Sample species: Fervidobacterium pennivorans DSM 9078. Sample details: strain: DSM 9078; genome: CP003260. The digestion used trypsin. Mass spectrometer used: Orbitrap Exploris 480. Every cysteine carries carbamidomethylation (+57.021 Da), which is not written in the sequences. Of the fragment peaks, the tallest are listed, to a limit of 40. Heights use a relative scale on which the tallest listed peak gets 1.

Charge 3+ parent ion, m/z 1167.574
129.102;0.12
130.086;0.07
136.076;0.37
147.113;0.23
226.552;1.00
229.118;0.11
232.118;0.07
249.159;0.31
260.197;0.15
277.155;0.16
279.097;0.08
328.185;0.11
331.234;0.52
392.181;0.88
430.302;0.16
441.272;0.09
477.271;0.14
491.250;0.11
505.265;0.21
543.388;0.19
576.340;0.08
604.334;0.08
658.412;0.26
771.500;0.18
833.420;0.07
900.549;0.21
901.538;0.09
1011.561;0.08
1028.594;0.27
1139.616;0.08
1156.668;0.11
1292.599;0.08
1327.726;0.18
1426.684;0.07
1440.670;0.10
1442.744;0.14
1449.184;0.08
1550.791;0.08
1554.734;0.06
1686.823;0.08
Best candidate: LYDLVNSLQDKFNYTDEDGNQQEIDLVALK
ID confidence: confident, 99%
Modifications: none; Chemical formula: C154H238N38O55; Cleavages seen: 18 of 29; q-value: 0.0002
Annotation:
y1 +K 147.113
y2 +L 260.197
y3 +A 331.234
y4 +V 430.302
y5 +L 543.388
y6 +D 658.412
y7 +I 771.500
y8 +E 900.549
y9 +Q 1028.594
y10 +Q 1156.668
y12 +GN 1327.726
y13 +D 1442.744
y15 +DE 1686.823
y25(2+) 1449.184
b2 +LY 277.155
b3 +D 392.181
b4 +L 505.265
b5 +V 604.334
b13 1550.791
y1-H2O 129.102
y1-NH3 130.086
y9-NH3 1011.561
y10-NH3 1139.616
y25-NH3(2+) 1440.670
a2 249.159
a4 477.271
a5 576.340
int(DL) 229.118
int(YD) 279.097
int(DLV) 328.185
int(IDLV) 441.272
int(YDLV) 491.250
imm(Y) 136.076